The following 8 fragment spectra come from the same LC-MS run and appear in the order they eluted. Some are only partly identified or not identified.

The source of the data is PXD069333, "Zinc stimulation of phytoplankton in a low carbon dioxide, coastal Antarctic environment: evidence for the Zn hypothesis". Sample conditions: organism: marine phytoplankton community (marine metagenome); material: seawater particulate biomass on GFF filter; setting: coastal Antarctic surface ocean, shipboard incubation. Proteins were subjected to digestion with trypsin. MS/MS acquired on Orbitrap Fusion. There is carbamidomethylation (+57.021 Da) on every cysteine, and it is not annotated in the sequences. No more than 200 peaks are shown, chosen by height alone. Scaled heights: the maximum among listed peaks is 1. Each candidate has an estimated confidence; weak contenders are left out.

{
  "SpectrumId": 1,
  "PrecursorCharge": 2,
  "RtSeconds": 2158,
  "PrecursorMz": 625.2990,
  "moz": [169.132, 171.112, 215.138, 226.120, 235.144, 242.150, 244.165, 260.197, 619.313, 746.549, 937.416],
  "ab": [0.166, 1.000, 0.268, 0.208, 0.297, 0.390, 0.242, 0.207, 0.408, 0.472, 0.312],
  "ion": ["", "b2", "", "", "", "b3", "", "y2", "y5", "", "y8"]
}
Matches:
1. AVAAGM(ox)NPM(ox)DIK - fairly confident, 90%
Molecular formula: C51H88N14O18S2; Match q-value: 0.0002; Order not fixed by the main ion series: A1-V2, G5-N7, P8-D10, I11-K12

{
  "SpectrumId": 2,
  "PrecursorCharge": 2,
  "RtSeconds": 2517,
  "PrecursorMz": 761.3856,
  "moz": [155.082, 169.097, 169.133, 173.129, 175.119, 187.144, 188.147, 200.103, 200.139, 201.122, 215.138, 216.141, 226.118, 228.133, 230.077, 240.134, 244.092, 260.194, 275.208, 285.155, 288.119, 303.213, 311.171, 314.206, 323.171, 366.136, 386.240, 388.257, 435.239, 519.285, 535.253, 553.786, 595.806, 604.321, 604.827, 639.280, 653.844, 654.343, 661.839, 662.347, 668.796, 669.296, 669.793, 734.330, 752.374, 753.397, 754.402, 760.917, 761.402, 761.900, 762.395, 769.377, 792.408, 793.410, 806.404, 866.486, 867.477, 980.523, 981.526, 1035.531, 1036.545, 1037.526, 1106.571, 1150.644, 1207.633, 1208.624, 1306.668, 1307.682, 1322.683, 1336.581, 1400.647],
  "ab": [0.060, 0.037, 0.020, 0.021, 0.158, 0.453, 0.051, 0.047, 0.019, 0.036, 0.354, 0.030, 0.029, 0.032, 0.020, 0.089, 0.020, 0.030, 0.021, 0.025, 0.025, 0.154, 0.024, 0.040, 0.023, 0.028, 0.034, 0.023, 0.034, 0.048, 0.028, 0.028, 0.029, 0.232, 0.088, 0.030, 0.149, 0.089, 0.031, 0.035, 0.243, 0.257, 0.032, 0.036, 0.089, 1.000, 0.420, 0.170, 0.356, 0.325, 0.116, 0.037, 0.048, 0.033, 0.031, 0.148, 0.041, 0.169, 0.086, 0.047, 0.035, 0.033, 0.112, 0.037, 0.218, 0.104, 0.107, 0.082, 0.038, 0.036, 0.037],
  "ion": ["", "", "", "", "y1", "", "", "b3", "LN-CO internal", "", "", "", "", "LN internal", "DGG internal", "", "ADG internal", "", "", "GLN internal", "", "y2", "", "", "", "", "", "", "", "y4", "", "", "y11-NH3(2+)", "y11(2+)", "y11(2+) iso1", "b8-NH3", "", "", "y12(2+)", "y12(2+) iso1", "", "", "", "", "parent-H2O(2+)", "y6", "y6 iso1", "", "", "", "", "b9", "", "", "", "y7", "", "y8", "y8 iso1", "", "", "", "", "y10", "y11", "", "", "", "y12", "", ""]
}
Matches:
1. GAADGGLNIPHSEKR - fairly confident, 90%
Molecular formula: C63H104N22O22; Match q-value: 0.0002; Order not fixed by the main ion series: G1-A3, G6-L7, P10-H11, S12-E13

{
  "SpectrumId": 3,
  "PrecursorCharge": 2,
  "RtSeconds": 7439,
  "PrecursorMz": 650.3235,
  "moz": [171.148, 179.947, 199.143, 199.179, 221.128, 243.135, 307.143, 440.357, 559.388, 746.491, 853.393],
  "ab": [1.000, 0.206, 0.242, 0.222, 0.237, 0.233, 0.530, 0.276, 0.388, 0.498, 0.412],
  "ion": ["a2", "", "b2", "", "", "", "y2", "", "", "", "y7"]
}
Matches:
1. VVFTNFGDICK - fairly confident, 90%
Molecular formula: C59H90N14O17S; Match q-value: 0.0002; Order not fixed by the main ion series: F3-T4, N5-I9, C10-K11

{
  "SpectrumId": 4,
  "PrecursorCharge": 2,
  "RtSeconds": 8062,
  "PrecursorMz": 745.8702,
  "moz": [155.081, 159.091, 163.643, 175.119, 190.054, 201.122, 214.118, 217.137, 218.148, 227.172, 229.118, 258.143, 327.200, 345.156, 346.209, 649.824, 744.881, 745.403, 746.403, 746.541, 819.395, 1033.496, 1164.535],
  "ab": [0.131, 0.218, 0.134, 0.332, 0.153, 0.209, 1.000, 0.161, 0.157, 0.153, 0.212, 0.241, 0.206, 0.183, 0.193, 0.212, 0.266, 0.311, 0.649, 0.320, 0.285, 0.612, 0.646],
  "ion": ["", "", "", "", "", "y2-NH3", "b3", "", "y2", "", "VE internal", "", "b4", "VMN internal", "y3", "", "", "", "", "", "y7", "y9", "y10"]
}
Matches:
1. GGVIMDVMNVEQAK - fairly confident, 90%
Molecular formula: C62H107N17O21S2; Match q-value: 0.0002; Order not fixed by the main ion series: G1-V3, D6-V7, M8-E11, A13-K14

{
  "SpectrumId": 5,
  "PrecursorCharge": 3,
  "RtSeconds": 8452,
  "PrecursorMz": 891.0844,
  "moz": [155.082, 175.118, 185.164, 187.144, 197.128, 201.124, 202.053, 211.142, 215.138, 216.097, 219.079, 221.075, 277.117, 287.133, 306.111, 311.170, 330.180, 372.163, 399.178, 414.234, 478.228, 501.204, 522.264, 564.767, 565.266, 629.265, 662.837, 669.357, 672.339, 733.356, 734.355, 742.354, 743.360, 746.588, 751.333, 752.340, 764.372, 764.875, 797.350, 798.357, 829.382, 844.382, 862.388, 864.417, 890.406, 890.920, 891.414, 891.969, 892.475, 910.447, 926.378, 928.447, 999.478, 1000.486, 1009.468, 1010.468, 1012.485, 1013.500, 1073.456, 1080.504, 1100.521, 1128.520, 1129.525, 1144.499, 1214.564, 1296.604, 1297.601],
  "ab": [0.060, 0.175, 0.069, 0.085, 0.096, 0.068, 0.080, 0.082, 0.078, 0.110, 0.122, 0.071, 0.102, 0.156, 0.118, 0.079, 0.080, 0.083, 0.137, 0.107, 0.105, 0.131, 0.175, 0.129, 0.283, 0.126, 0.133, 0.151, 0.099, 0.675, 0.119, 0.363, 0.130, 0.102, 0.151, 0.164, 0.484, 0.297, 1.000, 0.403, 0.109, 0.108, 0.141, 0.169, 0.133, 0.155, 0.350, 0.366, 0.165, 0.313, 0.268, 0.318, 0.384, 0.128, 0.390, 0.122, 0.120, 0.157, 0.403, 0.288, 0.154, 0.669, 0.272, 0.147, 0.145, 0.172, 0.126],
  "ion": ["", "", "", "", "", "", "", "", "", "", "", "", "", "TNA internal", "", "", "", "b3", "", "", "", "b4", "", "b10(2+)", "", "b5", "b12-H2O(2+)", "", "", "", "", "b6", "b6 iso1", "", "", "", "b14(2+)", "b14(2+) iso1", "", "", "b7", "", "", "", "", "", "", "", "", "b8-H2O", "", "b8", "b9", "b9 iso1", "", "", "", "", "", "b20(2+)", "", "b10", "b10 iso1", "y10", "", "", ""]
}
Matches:
1. AYHEQLSVAEITNATFEPASMM(ox)SK - tentative, 45%
2. AYHEQLSVAEITNATFEPASM(ox)MSK - tentative, 45%

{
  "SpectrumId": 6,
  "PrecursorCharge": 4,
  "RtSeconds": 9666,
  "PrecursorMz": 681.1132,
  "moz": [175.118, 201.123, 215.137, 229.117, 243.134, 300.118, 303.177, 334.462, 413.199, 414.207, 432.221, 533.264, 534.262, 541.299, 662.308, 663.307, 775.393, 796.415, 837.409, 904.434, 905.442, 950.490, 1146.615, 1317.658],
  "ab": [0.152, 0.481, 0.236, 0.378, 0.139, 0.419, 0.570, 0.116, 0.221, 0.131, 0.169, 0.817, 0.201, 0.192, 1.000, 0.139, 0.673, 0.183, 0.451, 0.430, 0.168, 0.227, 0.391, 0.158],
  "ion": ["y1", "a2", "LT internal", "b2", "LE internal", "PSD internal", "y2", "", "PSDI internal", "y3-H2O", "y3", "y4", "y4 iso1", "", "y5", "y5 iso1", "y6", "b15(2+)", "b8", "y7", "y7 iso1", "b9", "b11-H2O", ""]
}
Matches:
1. DLVATHEALTLKPSDILEIETEQR - fairly confident, 90%
Molecular formula: C118H197N31O42; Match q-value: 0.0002; Order not fixed by the main ion series: D1-L2, V3-A8, T10-D15

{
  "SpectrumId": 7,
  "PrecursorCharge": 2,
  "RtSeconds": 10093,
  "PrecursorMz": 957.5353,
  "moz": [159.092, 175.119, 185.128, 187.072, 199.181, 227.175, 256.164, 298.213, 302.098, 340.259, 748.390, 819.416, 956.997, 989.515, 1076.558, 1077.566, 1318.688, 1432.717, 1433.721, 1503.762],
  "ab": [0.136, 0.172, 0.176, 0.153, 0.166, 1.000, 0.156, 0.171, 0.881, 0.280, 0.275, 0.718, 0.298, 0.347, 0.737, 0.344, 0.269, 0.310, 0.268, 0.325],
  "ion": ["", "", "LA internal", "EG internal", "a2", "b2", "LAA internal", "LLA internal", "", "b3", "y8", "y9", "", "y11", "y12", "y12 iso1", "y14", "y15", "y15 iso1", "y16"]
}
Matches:
1. LLLAANELSGLASSGAEGLK - fairly confident, 90%
Molecular formula: C83H144N22O29; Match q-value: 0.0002; Order not fixed by the main ion series: E7-L8, G10-L11, S13-K20

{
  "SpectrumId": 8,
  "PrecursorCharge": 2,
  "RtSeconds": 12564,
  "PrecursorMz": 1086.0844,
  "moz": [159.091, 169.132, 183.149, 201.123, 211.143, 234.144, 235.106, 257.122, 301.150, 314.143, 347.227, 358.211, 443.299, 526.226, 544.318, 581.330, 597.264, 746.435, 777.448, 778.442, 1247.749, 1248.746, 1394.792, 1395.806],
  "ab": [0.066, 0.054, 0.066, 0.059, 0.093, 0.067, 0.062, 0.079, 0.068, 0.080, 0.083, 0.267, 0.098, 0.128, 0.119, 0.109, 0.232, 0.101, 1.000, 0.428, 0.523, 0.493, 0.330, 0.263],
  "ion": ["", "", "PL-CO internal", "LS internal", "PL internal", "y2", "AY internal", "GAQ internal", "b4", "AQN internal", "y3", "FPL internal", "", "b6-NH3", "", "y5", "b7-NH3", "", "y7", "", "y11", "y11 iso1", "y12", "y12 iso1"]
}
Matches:
1. ATGAQNAYFPLFIPVSFLSK - fairly confident, 90%
Molecular formula: C105H155N23O27; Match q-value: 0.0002; Order not fixed by the main ion series: A1-A4, Q5-Y8, P10-I13, P14-V15, S16-F17, S19-K20